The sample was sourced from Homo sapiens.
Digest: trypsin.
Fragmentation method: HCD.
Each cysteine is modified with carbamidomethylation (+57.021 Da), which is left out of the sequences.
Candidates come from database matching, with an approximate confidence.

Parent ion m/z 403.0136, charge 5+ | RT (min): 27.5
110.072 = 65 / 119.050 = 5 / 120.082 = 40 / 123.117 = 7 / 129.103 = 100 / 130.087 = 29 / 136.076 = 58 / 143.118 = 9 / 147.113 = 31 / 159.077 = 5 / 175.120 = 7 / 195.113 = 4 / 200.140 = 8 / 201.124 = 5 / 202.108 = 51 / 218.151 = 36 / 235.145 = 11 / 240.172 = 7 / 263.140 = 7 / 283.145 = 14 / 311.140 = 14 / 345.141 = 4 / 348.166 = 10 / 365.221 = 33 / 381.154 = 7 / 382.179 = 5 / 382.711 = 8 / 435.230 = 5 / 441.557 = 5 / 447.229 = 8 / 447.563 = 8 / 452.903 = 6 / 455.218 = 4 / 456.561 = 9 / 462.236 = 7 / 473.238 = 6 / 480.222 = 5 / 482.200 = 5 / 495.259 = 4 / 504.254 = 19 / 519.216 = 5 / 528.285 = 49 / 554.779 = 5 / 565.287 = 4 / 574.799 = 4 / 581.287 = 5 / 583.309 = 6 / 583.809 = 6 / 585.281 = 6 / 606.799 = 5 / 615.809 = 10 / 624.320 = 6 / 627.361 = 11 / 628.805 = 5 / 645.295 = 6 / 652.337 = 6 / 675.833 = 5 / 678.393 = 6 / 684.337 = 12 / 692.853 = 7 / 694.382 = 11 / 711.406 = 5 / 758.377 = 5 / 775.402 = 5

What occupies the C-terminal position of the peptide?
Lysine, K.

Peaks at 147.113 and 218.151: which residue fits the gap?
They sit 71.038 apart, and that matches alanine (A) (residue mass 71.037).

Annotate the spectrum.
y1 +K at 147.113, y2 +A at 218.151, y3 +F at 365.221, y4 +Y at 528.285, y5 +V at 627.361, y6++ +H at 382.711, y7++ +E at 447.229, y9++ +GG at 504.254, y10++ +T at 554.779, b2++ +KK at 129.103, b6 at 775.402, b11++ at 624.320, b12++ +H at 692.853, b12+++ at 462.236, b13+++ +V at 495.259, y1-NH3 at 130.087, y2-H2O at 200.140, y2-NH3 at 201.124, b2-NH3 at 240.172, b5-NH3 at 645.295, b6-CH4SO at 711.406, b6-NH3 at 758.377, b11-NH3++ at 615.809, b12-NH3++ at 684.337, internal TG at 159.077, internal VY-CO at 235.145, internal VY at 263.140, internal YF-CO at 283.145, internal YF at 311.140, internal TGGE at 345.141, internal GGEH at 381.154, internal YFA at 382.179, internal M[+15.9949]EEL at 519.216, imm(H) at 110.072, imm(F) at 120.082, imm(Y) at 136.076

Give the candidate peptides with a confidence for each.
KKM[+15.9949]EELKTGGEHVYFAK (firm)